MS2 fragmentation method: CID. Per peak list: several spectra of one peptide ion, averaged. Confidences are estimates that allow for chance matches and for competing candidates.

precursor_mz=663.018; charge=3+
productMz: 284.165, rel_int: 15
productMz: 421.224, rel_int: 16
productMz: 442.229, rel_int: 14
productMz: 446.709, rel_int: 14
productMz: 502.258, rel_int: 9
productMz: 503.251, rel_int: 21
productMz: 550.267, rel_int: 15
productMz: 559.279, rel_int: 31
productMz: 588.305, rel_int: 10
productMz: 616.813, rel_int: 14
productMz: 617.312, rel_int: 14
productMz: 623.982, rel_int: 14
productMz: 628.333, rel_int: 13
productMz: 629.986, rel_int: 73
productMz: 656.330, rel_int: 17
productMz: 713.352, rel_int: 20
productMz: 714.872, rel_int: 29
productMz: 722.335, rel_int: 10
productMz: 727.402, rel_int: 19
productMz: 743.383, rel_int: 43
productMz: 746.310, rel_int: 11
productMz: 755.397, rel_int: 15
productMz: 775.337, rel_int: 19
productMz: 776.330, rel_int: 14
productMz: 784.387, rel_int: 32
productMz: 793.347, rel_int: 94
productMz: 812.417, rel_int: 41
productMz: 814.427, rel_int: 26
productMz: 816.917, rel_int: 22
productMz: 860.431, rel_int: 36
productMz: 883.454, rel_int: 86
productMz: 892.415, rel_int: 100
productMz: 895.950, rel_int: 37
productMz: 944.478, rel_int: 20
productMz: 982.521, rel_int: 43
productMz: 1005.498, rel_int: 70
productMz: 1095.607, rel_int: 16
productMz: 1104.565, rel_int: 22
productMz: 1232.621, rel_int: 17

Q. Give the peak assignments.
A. 284.165 (y2) | 421.224 (y3) | 446.709 (y7^2+) | 502.258 (b5) | 503.251 (y8^2+) | 550.267 (y4) | 559.279 (b6) | 588.305 (y10^2+) | 616.813 (y11^2+) | 617.312 (y11^2+ iso1) | 628.333 (a7) | 629.986 (y18^3+) | 656.330 (b7) | 714.872 (y13^2+) | 727.402 (a8) | 743.383 (y14^2+) | 755.397 (b8) | 775.337 (y6-H2O) | 776.330 (y6-H2O iso1) | 793.347 (y6) | 812.417 (b9) | 816.917 (y15^2+) | 860.431 (y16^2+) | 883.454 (b10) | 892.415 (y7) | 895.950 (y17^2+) | 944.478 (y18^2+) | 982.521 (b11) | 1005.498 (y8) | 1095.607 (b12) | 1104.565 (y9) | 1232.621 (y11)

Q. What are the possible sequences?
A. VPASFGPVGAVLVENEHHK (0.99)